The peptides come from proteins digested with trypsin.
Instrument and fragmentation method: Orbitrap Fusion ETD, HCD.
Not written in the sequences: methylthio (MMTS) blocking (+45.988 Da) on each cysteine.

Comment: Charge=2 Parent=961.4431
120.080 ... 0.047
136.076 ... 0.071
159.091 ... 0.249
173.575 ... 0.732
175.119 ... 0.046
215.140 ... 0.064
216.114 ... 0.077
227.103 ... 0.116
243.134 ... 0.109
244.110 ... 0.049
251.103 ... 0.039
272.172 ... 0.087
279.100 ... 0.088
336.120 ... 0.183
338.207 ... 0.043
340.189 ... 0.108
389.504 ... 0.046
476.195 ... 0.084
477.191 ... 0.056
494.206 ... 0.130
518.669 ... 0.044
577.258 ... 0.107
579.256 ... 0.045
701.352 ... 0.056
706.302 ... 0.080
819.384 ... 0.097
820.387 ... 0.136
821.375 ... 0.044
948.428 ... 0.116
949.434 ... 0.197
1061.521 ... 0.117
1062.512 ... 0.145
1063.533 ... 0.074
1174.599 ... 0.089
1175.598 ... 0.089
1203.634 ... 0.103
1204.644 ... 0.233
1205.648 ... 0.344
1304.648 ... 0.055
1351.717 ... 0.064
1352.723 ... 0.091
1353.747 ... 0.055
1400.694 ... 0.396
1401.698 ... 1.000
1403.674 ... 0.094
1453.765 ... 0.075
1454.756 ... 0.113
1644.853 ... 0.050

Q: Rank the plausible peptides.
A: YDGWPELLELEGCVPR
Match probability: 99%

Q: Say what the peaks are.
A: 136.08 imm(Y) | 159.09 imm(W) | 175.12 y1 | 251.10 a2 | 272.17 y2 | 279.10 b2 | 336.12 b3 | 340.19 PEL internal | 577.26 y5 | 706.30 y6 | 819.38 y7 | 948.43 y8 | 1061.52 y9 | 1174.60 y10 | 1175.60 y10+i | 1400.69 y12

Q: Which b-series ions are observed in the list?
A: b2 and b3.

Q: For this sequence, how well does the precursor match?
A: That is an error of -1.7 ppm, since the calculated m/z is 961.4448.

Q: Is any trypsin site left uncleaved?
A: None were missed.